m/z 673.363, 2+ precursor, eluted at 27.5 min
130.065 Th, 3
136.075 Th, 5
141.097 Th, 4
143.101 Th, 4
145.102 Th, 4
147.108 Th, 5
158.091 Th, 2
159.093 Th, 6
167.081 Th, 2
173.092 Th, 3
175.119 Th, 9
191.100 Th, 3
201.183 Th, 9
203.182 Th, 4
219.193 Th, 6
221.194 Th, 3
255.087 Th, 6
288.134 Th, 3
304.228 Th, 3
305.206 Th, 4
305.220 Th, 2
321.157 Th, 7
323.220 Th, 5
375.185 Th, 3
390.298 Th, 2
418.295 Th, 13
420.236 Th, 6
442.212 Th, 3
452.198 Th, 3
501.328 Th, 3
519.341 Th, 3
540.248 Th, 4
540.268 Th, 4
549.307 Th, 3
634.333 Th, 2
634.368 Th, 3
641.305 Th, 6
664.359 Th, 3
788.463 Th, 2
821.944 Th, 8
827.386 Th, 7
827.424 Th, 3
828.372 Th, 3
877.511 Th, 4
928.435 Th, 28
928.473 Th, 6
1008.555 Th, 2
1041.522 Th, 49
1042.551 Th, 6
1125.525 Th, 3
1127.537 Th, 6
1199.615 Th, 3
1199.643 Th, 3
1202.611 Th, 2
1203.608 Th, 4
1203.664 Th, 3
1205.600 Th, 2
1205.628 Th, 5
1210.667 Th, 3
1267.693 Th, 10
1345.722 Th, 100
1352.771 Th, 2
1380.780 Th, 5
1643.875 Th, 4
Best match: (itraq8)-LTWTAMYR
Confidence in the match: confident
Lower-ranked matches: n/a
PTMs: an iTRAQ 8-plex tag on the N-terminus; Calculated mass: 1344.7167 Da; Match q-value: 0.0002; Observed mass: 1344.711 Da; Stretches of unproven order: none
Fragment matches:
1345.72 precursor+
928.44 y_7+
418.30 b_1+
175.12 y_1+
827.39 y_6+
321.16 y_5++
641.31 y_5+
159.09 imm. W
136.08 imm. Y
877.51 b_5+
540.27 y_4+
519.34 b_2+
452.20 y_3-NH3+
664.36 precursor-H2O++
501.33 b_2-H2O+
1008.56 b_6+
158.09 y_1-NH3+
390.30 a_1+
788.46 b_4-H2O+

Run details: Organism: Arachis hypogaea. Recorded for this sample: run type: fraction series; material: shell; extract: high-pH reversed-phase peptide fraction; itraq channels: mixed treatment conditions. Protein cleavage by trypsin. Measured on TripleTOF 5600.